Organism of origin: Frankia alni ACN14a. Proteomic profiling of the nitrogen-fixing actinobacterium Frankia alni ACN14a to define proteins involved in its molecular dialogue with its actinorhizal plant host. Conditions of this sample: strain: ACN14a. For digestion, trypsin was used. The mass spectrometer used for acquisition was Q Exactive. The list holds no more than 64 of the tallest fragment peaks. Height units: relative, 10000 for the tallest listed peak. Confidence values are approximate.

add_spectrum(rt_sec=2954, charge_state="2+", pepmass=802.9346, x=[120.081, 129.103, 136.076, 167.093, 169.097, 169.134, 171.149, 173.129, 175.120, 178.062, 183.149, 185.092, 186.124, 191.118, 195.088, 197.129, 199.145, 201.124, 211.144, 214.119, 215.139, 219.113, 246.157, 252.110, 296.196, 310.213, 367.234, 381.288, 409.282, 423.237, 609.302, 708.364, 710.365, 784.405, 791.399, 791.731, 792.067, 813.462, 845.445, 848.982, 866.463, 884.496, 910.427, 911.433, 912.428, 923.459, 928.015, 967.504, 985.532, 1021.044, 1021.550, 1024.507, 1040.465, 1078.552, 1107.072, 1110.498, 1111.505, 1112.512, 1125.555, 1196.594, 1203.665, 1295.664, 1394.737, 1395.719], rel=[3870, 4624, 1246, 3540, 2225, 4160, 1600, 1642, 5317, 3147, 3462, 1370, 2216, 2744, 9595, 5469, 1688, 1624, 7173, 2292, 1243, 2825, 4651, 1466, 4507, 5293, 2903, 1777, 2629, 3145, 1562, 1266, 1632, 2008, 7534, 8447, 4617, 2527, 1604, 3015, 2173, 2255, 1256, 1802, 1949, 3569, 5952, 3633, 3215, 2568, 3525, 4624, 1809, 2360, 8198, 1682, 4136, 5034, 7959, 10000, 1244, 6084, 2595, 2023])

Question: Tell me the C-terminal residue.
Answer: Arginine [R].

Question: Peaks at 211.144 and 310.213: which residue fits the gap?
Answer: The gap is 99.069, which matches valine (V), residue mass 99.068.

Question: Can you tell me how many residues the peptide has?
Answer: Residues: 15.

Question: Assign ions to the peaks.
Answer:
120.081 → immonium F
175.120 → y1
183.149 → a2
211.144 → b2
296.196 → internal PVV
310.213 → b3
367.234 → internal PVVA
381.288 → a4
409.282 → b4
423.237 → y3
609.302 → y5
708.364 → y6
923.459 → y8
1024.507 → y9
1125.555 → y10
1196.594 → y11
1295.664 → y12
1394.737 → y13

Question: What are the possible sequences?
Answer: LPVVATTSQVADFTR
ID confidence: 99%